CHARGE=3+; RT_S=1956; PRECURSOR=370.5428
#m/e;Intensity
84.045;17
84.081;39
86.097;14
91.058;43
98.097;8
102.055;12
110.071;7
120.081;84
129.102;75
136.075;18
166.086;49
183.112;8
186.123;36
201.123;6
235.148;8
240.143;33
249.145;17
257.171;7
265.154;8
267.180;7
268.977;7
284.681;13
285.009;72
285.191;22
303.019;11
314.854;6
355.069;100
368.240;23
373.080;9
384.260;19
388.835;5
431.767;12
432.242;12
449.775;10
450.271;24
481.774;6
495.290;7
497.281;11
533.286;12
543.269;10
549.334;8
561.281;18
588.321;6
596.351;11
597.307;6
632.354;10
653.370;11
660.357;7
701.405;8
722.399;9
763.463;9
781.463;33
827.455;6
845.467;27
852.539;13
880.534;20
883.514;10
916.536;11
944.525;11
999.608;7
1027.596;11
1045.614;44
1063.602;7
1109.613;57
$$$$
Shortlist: {"RM[+15.9949]KEVGKVF": "99%"}
Error: +0.2 ppm
Share of listed intensity explained: 48%
Cleavages seen: 5 of 8
From protein: Cytosolic purine 5'-nucleotidase (NT5C2, P49902)
Taxon: Homo sapiens
Observed mass: 1108.607 Da
Peak identities: {"84.045": "immonium E-18", "84.081": "immonium K-17", "102.055": "immonium E", "120.081": "immonium F", "166.086": "y1", "240.143": "b2-64", "265.154": "y2", "285.191": "int(VGK)", "368.240": "b3-64", "384.260": "int(VGKV)", "432.242": "b3", "450.271": "y4", "497.281": "b4-64", "533.286": "a4", "543.269": "b4-18", "549.334": "y5", "561.281": "b4", "596.351": "b5-64", "632.354": "a5", "653.370": "b6-64", "660.357": "b5", "781.463": "b7-64", "827.455": "b7-18", "845.467": "b7", "880.534": "b8-64", "916.536": "a8", "944.525": "b8", "1109.613": "precursor"}

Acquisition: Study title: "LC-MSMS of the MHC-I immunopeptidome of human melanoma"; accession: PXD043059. The sample is from Homo sapiens. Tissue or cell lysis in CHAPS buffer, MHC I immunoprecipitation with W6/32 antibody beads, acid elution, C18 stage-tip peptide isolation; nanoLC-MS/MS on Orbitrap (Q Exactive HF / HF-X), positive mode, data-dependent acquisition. Sample details: extract: MHC class I immunoprecipitated peptides. The peptides were analyzed without enzymatic digestion.